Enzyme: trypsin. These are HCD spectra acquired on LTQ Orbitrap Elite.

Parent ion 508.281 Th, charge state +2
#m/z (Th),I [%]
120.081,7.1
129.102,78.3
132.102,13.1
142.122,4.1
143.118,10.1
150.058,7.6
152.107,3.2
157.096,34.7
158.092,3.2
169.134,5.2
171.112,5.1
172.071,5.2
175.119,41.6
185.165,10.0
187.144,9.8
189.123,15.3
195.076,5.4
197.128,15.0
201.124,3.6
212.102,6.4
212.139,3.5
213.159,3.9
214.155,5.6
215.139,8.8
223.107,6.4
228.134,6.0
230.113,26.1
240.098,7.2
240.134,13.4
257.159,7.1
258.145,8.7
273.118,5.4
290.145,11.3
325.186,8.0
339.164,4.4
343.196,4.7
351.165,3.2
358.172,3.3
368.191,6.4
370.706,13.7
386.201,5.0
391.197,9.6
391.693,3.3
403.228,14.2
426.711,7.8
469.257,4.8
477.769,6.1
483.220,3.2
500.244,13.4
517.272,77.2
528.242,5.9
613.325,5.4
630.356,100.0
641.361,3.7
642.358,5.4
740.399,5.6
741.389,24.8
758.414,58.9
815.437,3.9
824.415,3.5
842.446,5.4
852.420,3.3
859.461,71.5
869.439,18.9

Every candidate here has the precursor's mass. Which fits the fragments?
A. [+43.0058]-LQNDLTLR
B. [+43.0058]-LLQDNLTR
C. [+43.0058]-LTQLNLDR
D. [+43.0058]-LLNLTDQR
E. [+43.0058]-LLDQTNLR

The answer is C, [+43.0058]-LTQLNLDR.

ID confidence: 90%
Marked peaks: y(5)+ at 630.356, a(1)+ at 129.102, y(4)+ at 517.272, y(7)+ at 859.461, y(6)+ at 758.414, y(1)+ at 175.119, b(1)+ at 157.096, internal-TQ at 230.113, y(6)-NH3+ at 741.389, y(3)+ at 403.228, y(6)-H2O++ at 370.706, y(4)-NH3+ at 500.244, b(2)-H2O+ at 240.134, y(2)+ at 290.145, b(2)+ at 258.145, internal-TQL-H2O at 325.186, internal-TQ-H2O at 212.102, b(3)-H2O+ at 368.191, internal-LN at 228.134, y(6)-H2O+ at 740.399, y(2)-NH3+ at 273.118, b(5)+ at 613.325, b(3)+ at 386.201, internal-TQL at 343.196, b(7)-NH3+ at 824.415, y(1)-NH3+ at 158.092